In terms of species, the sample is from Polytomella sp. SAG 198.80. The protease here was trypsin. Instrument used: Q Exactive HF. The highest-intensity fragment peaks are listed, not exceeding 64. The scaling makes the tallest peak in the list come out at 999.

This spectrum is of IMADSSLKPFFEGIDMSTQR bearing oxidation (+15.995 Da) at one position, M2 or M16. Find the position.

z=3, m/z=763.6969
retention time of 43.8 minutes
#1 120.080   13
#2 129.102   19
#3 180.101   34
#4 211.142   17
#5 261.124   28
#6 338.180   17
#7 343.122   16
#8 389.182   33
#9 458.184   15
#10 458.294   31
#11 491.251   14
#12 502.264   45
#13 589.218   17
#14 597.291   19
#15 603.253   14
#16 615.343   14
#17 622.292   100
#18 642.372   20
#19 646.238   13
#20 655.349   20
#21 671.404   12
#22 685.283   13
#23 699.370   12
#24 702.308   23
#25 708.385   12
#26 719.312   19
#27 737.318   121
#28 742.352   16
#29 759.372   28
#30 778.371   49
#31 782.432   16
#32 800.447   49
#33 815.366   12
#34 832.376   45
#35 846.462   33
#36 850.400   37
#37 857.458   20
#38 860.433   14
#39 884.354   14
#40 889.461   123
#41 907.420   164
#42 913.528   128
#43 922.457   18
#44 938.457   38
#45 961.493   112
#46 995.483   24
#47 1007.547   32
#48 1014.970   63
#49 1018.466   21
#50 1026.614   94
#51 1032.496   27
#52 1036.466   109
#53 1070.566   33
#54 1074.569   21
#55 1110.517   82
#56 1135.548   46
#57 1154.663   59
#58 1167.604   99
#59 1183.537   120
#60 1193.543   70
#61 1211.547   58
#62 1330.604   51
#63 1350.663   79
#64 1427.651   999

So it is M2: IM[+15.9949]ADSSLKPFFEGIDMSTQR. The ions y6 at 737.318, y8 at 907.420 and y12 at 1427.651 fit M2 and not M16.

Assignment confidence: 99%
Peak annotations: [(491.251, "y4"), (622.292, "y5"), (737.318, "y6"), (850.400, "y7"), (907.420, "y8"), (1036.466, "y9"), (1183.537, "y10"), (1330.604, "y11"), (1427.651, "y12"), (778.371, "y13++"), (1014.970, "y18++"), (261.124, "b2"), (719.312, "y6-H2O"), (1018.466, "y9-H2O"), (120.080, "imm F")]